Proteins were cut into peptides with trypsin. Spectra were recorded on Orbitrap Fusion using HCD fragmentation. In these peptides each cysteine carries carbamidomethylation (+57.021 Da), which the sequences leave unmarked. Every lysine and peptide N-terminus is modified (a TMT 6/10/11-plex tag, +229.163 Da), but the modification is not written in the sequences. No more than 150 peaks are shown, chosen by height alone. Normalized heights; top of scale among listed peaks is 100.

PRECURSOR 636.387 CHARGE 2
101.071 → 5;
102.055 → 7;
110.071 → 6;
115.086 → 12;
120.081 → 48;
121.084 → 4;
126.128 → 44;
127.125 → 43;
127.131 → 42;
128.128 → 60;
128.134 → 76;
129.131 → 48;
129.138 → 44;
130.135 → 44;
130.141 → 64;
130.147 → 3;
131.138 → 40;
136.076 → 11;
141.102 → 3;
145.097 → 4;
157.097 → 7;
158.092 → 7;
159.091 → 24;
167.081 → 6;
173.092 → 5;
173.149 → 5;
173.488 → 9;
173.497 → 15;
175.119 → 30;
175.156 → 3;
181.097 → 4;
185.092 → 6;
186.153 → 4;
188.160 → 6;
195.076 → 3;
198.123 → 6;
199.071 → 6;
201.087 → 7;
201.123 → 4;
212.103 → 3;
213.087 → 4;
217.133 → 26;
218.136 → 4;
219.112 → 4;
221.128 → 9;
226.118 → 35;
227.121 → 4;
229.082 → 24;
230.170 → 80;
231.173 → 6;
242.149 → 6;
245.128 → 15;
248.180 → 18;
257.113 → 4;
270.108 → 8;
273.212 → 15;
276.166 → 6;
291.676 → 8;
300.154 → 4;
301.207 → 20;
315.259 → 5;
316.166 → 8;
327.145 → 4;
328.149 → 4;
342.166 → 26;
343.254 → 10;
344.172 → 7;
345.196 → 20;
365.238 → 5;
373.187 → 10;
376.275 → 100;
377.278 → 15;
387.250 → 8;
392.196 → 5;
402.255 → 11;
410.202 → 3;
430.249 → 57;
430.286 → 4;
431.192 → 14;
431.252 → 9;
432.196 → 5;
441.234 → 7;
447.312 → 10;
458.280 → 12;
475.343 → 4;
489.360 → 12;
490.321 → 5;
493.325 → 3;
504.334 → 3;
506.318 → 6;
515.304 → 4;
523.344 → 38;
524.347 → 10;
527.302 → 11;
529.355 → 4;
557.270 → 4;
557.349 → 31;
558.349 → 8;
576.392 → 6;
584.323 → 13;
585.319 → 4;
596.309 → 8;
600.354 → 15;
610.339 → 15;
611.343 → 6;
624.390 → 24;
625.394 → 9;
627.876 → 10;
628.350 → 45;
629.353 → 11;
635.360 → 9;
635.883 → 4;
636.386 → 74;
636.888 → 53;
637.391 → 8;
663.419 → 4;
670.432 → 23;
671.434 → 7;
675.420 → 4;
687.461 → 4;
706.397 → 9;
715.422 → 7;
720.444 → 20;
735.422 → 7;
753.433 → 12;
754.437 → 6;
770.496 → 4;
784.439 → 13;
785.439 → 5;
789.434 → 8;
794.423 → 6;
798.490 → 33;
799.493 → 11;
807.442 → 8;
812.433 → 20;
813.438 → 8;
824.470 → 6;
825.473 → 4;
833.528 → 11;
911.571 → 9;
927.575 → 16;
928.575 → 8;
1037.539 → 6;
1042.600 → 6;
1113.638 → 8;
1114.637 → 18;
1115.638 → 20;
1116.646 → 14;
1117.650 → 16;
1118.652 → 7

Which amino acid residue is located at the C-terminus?
R = arginine.

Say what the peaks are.
m/z 175.119: y1
m/z 715.422: y5
m/z 927.575: y7
m/z 345.196: b1
m/z 458.280: b2
m/z 557.349: b3
m/z 670.432: b4
m/z 798.490: b5
m/z 911.571: b6
m/z 158.092: y1-NH3
m/z 344.172: y2-NH3
m/z 430.286: a2
m/z 529.355: a3
m/z 770.496: a5
m/z 627.876: precursor-NH3^2
m/z 636.386: precursor^2
m/z 101.071: Q immonium
m/z 159.091: W immonium
m/z 230.170: intact tag
m/z 126.128: tag reporter
m/z 127.125: tag reporter
m/z 127.131: tag reporter
m/z 128.128: tag reporter
m/z 128.134: tag reporter
m/z 129.131: tag reporter
m/z 129.138: tag reporter
m/z 130.135: tag reporter
m/z 130.141: tag reporter
m/z 130.147: tag reporter
m/z 131.138: tag reporter
m/z 231.173: intact tag+i
m/z 558.349: b3+i
m/z 636.888: precursor^2+i
m/z 637.391: precursor^2+2i
m/z 671.434: b4+i
m/z 799.493: b5+i
m/z 928.575: y7+i

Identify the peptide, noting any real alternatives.
DLVLQLWR
Chance of being right: 99%
Looks chimeric with: AEPTPSPQFPFADTAETFK (4+), giving y1 376.275, b2 430.249, y2 523.344, b3 527.302, y3 624.390, b4 628.350, y4 753.433, b6 812.433, y5 824.470, b8 1037.539